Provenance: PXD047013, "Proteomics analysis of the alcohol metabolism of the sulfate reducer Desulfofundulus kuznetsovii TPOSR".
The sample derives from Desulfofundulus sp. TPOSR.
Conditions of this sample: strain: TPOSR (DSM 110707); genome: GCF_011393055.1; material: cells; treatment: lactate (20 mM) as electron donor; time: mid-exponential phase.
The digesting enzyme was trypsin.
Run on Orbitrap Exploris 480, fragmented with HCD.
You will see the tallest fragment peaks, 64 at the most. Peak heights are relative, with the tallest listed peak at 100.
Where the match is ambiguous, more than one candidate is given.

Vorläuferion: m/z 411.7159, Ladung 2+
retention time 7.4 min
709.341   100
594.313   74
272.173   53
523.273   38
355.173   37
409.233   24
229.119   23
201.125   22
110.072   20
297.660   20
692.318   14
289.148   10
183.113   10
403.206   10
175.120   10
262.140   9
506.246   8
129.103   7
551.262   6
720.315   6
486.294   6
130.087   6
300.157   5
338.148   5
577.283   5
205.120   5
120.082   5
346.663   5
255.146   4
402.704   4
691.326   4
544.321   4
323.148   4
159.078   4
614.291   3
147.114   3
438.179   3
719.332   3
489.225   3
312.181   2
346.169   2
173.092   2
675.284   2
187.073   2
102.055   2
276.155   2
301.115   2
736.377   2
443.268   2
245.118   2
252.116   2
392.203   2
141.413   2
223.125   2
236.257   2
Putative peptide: LDANHPR
Confidence: almost certain
Runners-up: none
Molecular formula: C34H55N13O11 | Calculated mass: 821.4144 Da | Mass error: +3.5 ppm | Matched intensity: 85% | Backbone bonds with an ion: 6 of 6 | Precursor neutral mass: 821.417 Da
Explained peaks: 110.07 = immonium H, 159.08 = int(DA-CO), 175.12 = y1, 187.07 = int(DA), 201.13 = a2, 229.12 = b2, 255.15 = y2-NH3, 262.14 = y4(2+), 272.17 = y2, 289.15 = y5-NH3(2+), 297.66 = y5(2+), 300.16 = b3, 301.12 = int(DAN), 323.15 = int(ANH), 346.17 = y6-H2O(2+), 346.66 = y6-NH3(2+), 355.17 = y6(2+), 392.20 = y3-NH3, 403.21 = p-NH3(2+), 409.23 = y3, 438.18 = int(DANH), 506.25 = y4-NH3, 523.27 = y4, 551.26 = b5, 577.28 = y5-NH3, 594.31 = y5, 691.33 = y6-H2O, 692.32 = y6-NH3, 709.34 = y6